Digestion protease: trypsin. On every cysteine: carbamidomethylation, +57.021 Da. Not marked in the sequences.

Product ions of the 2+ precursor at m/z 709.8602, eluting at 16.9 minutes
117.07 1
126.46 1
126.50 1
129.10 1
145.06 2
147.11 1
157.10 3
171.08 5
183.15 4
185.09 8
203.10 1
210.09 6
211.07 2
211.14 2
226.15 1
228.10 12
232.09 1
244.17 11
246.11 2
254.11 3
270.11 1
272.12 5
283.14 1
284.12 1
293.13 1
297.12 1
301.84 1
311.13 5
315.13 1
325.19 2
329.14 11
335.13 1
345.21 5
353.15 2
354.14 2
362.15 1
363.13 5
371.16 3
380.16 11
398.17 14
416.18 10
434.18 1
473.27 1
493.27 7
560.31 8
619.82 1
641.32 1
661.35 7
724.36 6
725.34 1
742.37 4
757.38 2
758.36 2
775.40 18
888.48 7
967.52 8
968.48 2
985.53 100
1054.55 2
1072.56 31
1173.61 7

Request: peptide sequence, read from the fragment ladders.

With a charge of 2+, the precursor at m/z 709.8602 amounts to 1417.706 Da as a neutral molecule.

Start at 19.018 (water plus a proton) and follow the y series from the C-terminus:
y1 147.11: +128.09 = K
y2 244.17: +97.06 = P
y3 345.21: +101.04 = T
y4 473.27: +128.06 = Q
y5 560.31: +87.04 = S
y6 661.35: +101.04 = T
y7 775.40: +114.05 = N
y8 888.48: +113.08 = L/I
y9 985.53: +97.05 = P
y10 1072.56: +87.03 = S
y11 1173.61: +101.05 = T
What remains between the final y ion and the whole peptide (MH+)? 245.10 = tentatively M + N, order unknown

For the b series, read from the N-terminus and start from a proton (1.007):
b2 145.06: +144.05 = tentatively G + S, order unknown
b3 246.11: +101.05 = T
b5 434.18: +188.07 = tentatively G + M, or S + T, order unknown
b(n) 758.36: +324.18 = a stretch that the mass alone does not identify

Combined: <gap 144.05>TTSPLNTSQTPK. These steps give only the mass of each gap. I and L are not distinguished.

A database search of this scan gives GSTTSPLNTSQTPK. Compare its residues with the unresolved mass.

- GS: calculated 144.053, observed 144.05
Calculated mass 1417.705 Da; observed 1417.706 Da.

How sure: firm
Ion assignments: y1 at 147.11, y2 at 244.17, y3 at 345.21, y4 at 473.27, y5 at 560.31, y6 at 661.35, y7 at 775.40, y8 at 888.48, y9 at 985.53, y9^2 at 493.27, y10 at 1072.56, y11 at 1173.61, b2 at 145.06, b3 at 246.11, b5 at 434.18, b8 at 758.36, y1-H2O at 129.10, y2-H2O at 226.15, y7-H2O at 757.38, y9-H2O at 967.52, y10-H2O at 1054.55, b3-H2O at 228.10, b4-H2O at 329.14, b5-H2O at 416.18, a2 at 117.07, internal SP-CO at 157.10, internal PL-CO at 183.15, internal SP at 185.09, internal TT at 203.10, internal PL at 211.14, internal PLN at 325.19, internal PLNTSQ at 641.32